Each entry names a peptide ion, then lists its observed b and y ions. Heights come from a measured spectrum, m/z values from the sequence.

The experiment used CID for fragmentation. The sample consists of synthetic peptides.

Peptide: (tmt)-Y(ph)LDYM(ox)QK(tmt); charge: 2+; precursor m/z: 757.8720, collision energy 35
(701.311,100%) b3
(376.276,51%) y1
(814.433,49%) y4
(1139.468,39%) b6
(473.200,10%) b1
(586.284,9%) b2
(864.374,9%) b4
(504.334,8%) y2
(1042.544,8%) y6
(929.460,7%) y5
(651.370,6%) y3
(1011.410,5%) b5
(521.776,1%) y6++

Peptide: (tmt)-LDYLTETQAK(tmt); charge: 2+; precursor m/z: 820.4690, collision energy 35
(458.281,100%) b2
(1182.657,85%) y8
(906.509,50%) y6
(676.419,47%) y4
(734.429,42%) b4
(621.345,35%) b3
(964.519,30%) b6
(1019.593,29%) y7
(1297.684,28%) y9
(447.313,24%) y2
(376.276,22%) y1
(805.462,20%) y5
(1264.662,17%) b9
(1193.625,16%) b8
(343.254,14%) b1
(575.371,14%) y3
(835.476,11%) b5
(1065.567,11%) b7

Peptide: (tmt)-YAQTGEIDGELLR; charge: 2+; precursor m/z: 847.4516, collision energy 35
(587.351,100%) y5
(1107.552,69%) b8
(815.462,49%) y7
(1102.574,40%) y10
(592.329,27%) b3
(879.441,17%) b6
(1001.526,15%) y9
(1301.670,15%) y12
(401.287,13%) y3
(1293.616,13%) b10
(393.234,11%) b1
(464.271,10%) b2
(992.525,10%) b7
(693.377,9%) b4
(702.378,9%) y6
(1519.784,7%) b12
(1230.632,6%) y11
(472.756,5%) y8++
(750.398,4%) b5
(1406.700,4%) b11
(530.330,3%) y4
(944.505,2%) y8
(1164.573,2%) b9

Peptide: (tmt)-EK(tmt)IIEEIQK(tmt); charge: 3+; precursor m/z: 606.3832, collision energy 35
(536.344,100%) b5++
(471.823,58%) b4++
(415.281,49%) b3++
(504.334,44%) y2
(657.408,44%) b7++
(829.555,37%) b3
(376.276,30%) y1
(875.504,28%) y5
(617.418,26%) y3
(721.437,26%) b8++
(746.461,26%) y4
(358.739,19%) b2++
(359.213,14%) b1
(988.588,14%) y6
(729.968,12%) y8++
(716.471,5%) b2
(942.639,5%) b4
(1071.681,5%) b5
(1200.724,5%) b6
(1101.672,2%) y7
(1313.808,2%) b7

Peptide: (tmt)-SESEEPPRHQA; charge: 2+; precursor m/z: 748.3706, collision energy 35
(705.379,100%) y6
(791.362,81%) b5
(662.319,27%) b4
(703.847,23%) b10++
(834.422,12%) y7
(1050.496,12%) y9
(446.245,11%) b2
(571.288,11%) b8++
(639.817,6%) b9++
(1141.569,6%) b8
(533.277,5%) b3
(317.202,4%) b1
(355.172,4%) y3
(888.415,4%) b6
(608.326,3%) y5
(963.464,3%) y8
(1179.539,3%) y10
(511.274,2%) y4
(985.468,1%) b7
(1278.628,1%) b9

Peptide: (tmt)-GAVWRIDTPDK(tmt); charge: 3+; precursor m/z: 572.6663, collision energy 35
(514.298,100%) b7++
(689.403,31%) y4
(670.862,24%) b10++
(376.276,18%) y1
(588.355,11%) y3
(400.242,6%) b5++
(679.885,6%) y9++
(457.297,5%) b3
(564.822,5%) b8++
(491.303,3%) y2
(643.377,3%) b4
(294.681,2%) y3++
(804.430,2%) y5
(537.311,1%) y7++
(630.351,1%) y8++
(917.514,1%) y6

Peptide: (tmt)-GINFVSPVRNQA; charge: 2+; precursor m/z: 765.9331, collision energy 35
(661.387,100%) b4
(847.488,82%) b6
(771.411,56%) y7
(1131.591,54%) y10
(684.379,43%) y6
(870.479,43%) y8
(514.319,40%) b3
(721.409,39%) b11++
(600.359,37%) b9++
(1017.548,29%) y9
(1043.609,25%) b8
(400.276,24%) b2
(287.192,18%) b1
(657.380,18%) b10++
(1244.675,12%) y11
(488.258,9%) y4
(587.326,4%) y5
(1199.710,3%) b9
(622.841,2%) y11++
(944.540,2%) b7
(332.156,1%) y3
(760.456,1%) b5
(1313.753,1%) b10

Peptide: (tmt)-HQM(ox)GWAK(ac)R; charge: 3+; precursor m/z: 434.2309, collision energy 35
(416.262,100%) y3
(367.229,79%) b1
(321.665,57%) b3++
(659.362,53%) y5
(248.147,50%) b2++
(350.176,40%) b4++
(467.732,31%) y7++
(403.703,22%) y6++
(602.341,19%) y4
(495.288,18%) b2
(345.224,16%) y2
(175.119,14%) y1
(563.787,10%) b7++
(443.216,7%) b5++
(478.734,7%) b6++
(699.345,7%) b4
(806.398,5%) y6
(301.674,4%) y4++
(642.323,4%) b3
(184.118,3%) b1++
(330.185,3%) y5++
(173.116,2%) y2++
(208.634,2%) y3++

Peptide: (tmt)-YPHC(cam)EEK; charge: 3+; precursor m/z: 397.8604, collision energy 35
(458.713,100%) b5++
(523.234,79%) b6++
(565.229,30%) y4
(314.176,23%) b3++
(276.155,17%) y2
(490.286,17%) b2
(627.345,17%) b3
(393.234,10%) b1
(147.113,7%) y1
(405.198,5%) y3
(283.118,3%) y4++
(351.647,2%) y5++
(702.288,2%) y5